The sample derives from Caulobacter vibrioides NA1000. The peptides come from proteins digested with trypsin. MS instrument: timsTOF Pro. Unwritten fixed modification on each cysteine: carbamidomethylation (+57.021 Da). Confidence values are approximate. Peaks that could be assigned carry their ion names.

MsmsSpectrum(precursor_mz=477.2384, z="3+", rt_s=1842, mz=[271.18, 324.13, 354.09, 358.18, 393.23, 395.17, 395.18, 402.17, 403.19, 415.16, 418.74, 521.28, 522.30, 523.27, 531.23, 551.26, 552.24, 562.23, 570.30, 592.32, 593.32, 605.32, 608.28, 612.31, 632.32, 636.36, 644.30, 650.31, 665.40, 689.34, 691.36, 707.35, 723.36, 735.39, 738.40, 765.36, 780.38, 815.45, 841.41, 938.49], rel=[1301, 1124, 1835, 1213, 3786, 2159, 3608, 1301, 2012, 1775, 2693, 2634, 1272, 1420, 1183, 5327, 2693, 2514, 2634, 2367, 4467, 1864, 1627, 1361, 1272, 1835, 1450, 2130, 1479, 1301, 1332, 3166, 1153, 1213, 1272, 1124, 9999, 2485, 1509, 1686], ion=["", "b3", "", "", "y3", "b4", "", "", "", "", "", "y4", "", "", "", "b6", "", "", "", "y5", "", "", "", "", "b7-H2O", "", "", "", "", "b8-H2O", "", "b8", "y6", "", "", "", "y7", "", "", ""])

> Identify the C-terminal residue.
R, that is, arginine.

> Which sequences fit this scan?
HGEAVGVGMAQAFR
Assignment confidence: 99%

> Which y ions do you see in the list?
y3, y4, y5, y6 and y7.

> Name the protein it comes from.
3-dehydroquinate synthase (aroB, B8H332), residues 268 to 281.

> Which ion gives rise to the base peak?
Ion y7 is the peak at m/z 780.38: the last 7 residues (GMAQAFR), charge 1+.